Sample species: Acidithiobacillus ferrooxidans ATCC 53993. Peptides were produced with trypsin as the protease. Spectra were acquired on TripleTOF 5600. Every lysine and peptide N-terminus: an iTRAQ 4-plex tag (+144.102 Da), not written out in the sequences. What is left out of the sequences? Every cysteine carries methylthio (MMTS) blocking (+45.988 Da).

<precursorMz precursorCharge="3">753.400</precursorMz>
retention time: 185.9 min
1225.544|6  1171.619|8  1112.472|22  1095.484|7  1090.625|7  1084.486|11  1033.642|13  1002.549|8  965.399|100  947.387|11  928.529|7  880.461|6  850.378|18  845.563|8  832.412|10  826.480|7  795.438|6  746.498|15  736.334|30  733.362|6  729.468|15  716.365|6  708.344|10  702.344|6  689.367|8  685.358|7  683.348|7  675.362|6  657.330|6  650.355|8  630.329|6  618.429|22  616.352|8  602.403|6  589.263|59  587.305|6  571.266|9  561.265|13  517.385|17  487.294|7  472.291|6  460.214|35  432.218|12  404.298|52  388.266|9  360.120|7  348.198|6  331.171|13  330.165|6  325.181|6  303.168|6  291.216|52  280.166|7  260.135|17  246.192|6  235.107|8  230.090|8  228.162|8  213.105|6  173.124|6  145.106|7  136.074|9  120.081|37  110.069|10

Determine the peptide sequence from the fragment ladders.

The precursor m/z of 753.400 at charge 3+ translates to a neutral mass of 2257.178 Da.

Here is the y series, read from the C-terminus and starting from water plus a proton (19.018):
y1 291.216: +272.198 = K(+144.10)
y2 404.298: +113.082 = L/I
y3 517.385: +113.087 = L/I
y4 618.429: +101.044 = T
y5 746.498: +128.069 = Q
y6 845.563: +99.065 = V
y8 1033.642: +188.079 = a gap consistent with G + M, or S + T
The whole peptide (MH+) lies 1224.54 above the last y ion, matching a stretch of undetermined residues

From the N-terminus, the b series, with one proton (1.007) as its origin:
b1 260.135: +259.128 = D with the terminal +144.10
b2 331.171: +71.036 = A
b3 460.214: +129.043 = E
b4 589.263: +129.049 = E
b5 736.334: +147.071 = F
b6 850.378: +114.044 = N
b7 965.399: +115.021 = D
b8 1112.472: +147.073 = F
b9 1225.544: +113.072 = L/I

What the steps support is DAEEFNDFL<gap 188.079>VQTLLK; they leave the rest open. L = Leu or Ile.

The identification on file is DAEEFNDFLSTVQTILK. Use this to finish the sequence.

188.079 Da is ST, whose residues add up to 188.080.
Peptide mass: 2257.172 Da (calculated).

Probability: 99%
Identified fragments: {"965.399": "b_7", "589.263": "b_4", "291.216": "y_1", "404.298": "y_2", "120.081": "imm. F", "460.214": "b_3", "736.334": "b_5", "618.429": "y_4", "1112.472": "b_8", "850.378": "b_6", "517.385": "y_3", "260.135": "b_1", "729.468": "y_5-NH3", "746.498": "y_5", "331.171": "b_2", "1033.642": "y_8", "561.265": "a_4", "432.218": "a_3", "947.387": "b_7-H2O", "845.563": "y_6", "1225.544": "b_9"}